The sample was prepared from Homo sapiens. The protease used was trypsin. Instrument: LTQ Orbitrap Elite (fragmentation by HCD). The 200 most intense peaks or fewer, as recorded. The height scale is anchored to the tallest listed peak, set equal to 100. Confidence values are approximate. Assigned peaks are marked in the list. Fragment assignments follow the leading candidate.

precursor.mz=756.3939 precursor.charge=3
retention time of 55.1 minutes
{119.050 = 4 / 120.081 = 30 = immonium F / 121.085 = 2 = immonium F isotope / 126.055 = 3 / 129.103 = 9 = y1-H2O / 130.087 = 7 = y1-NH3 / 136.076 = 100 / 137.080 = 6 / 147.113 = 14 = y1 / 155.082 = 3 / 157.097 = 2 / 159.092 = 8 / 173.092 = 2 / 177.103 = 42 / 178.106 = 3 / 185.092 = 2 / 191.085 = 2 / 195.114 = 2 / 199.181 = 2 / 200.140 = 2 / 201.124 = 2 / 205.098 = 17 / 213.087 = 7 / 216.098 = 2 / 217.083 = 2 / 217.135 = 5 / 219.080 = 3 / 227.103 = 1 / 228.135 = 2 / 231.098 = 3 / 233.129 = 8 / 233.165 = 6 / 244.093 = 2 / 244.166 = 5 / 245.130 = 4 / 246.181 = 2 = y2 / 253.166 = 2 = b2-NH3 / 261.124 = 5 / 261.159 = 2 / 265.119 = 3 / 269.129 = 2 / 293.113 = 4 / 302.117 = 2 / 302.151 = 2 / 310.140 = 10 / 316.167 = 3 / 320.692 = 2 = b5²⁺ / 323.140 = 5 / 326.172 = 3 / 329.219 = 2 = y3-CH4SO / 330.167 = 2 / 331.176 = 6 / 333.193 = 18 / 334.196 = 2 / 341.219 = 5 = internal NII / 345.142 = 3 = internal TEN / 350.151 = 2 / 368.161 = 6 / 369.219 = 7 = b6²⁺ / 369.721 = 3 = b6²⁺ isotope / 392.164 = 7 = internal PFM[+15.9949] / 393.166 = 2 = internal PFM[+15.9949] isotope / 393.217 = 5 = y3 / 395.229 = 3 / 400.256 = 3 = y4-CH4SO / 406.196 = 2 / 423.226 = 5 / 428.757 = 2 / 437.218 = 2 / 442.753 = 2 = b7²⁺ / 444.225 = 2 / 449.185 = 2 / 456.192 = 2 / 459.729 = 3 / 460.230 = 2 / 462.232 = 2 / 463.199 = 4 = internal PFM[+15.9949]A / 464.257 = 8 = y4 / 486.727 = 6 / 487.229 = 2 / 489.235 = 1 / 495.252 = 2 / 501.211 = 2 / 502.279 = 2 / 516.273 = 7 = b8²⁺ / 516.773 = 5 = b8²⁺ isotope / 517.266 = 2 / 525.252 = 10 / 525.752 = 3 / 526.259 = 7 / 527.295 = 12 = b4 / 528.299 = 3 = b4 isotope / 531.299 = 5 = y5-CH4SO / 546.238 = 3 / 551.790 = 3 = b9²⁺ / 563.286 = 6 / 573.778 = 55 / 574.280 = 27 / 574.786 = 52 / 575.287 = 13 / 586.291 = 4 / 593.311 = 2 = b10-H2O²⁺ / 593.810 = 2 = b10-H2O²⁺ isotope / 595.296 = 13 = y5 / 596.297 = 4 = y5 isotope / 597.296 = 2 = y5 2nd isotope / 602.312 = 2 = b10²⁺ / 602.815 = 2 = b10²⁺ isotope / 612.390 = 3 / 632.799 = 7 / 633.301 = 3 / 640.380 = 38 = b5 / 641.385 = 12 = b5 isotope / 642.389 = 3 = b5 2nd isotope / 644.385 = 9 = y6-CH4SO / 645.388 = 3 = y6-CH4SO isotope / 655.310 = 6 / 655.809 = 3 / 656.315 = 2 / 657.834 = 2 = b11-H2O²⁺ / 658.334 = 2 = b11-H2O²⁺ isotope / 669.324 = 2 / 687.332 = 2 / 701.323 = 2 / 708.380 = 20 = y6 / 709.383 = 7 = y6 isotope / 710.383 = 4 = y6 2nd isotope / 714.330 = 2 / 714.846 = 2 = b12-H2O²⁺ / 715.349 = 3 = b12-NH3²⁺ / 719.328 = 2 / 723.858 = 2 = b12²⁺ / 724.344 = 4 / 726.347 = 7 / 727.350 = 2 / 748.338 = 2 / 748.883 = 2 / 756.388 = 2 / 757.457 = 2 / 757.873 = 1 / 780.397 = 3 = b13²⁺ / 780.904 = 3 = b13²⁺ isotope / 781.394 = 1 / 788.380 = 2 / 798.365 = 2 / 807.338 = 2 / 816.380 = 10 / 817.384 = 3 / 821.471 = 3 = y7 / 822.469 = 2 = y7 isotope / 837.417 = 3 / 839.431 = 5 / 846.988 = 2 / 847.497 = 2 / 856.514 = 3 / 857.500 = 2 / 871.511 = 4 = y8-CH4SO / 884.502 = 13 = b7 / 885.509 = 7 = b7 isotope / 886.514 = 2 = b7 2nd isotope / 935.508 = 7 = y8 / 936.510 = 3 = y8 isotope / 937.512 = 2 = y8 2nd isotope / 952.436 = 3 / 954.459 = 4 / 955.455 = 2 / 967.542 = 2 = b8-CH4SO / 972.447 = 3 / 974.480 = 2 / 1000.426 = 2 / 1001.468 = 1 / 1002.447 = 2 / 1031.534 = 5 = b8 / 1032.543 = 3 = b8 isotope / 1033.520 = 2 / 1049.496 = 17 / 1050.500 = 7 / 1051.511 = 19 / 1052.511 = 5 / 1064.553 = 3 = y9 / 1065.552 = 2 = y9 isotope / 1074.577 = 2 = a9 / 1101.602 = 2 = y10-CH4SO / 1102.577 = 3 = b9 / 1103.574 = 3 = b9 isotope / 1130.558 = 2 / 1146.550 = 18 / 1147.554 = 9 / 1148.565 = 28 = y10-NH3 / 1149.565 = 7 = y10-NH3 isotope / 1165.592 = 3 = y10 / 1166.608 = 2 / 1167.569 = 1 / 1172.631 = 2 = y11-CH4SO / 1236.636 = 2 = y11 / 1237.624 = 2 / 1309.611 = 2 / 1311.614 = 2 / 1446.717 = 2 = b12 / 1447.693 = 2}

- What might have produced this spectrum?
  1) IRQELPFM[+15.9949]ATENIIMAM[+15.9949]VK (0.99)

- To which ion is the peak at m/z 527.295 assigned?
  The m/z 527.295 peak is b4, meaning the first 4 residues (IRQE), charge 1+.

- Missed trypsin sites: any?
  Yes, 1; the enzyme did not cut after R2.

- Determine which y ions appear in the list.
  y1, y2, y3, y4, y5, y6, y7, y8, y9, y10 and y11.

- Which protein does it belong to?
  Adenylosuccinate lyase (ADSL, P30566), residues 373 to 391.